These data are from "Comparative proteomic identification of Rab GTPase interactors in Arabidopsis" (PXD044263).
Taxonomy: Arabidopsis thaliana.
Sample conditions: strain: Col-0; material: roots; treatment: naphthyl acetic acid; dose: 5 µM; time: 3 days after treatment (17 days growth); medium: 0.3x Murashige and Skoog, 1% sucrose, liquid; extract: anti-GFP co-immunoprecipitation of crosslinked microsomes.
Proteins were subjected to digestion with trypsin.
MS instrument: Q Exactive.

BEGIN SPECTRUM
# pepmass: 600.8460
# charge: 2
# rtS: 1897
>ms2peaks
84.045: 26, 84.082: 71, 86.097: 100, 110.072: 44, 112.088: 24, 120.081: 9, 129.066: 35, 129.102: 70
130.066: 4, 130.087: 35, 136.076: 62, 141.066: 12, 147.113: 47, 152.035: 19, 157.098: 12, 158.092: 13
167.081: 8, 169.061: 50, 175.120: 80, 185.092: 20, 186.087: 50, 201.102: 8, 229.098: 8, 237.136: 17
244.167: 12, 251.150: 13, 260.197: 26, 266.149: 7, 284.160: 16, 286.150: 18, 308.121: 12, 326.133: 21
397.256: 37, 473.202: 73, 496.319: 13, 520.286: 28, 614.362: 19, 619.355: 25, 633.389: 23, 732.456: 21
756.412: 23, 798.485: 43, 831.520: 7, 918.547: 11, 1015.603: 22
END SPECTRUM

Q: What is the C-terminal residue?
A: Lysine, written K.

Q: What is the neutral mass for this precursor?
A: Mass (neutral) 1199.677 Da, computed as (m/z − 1.00728) × 2.

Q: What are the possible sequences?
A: GQPSVVHVHIK (0.99)

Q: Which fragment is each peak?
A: imm(Q-17) 84.045; imm(K-17) 84.082; imm(L/I) 86.097; imm(H) 110.072; y1-18 129.102; y1-17 130.087; y1 147.113; a2 158.092; b2-17 169.061; b2 186.087; y2 260.197; int. PSV-18 266.149; int. PSV 284.160; y3 397.256; y4 496.319; int. PSVVH 520.286; int. PSVVHV 619.355; y5 633.389; y6 732.456; y7 831.520; y8 918.547; y9 1015.603

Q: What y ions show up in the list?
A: y1, y2, y3, y4, y5, y6, y7, y8 and y9.

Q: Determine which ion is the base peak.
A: m/z 86.097 corresponds to imm(L/I), i.e. the immonium ion of leucine or isoleucine.

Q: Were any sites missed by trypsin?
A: None.

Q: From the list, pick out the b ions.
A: b2.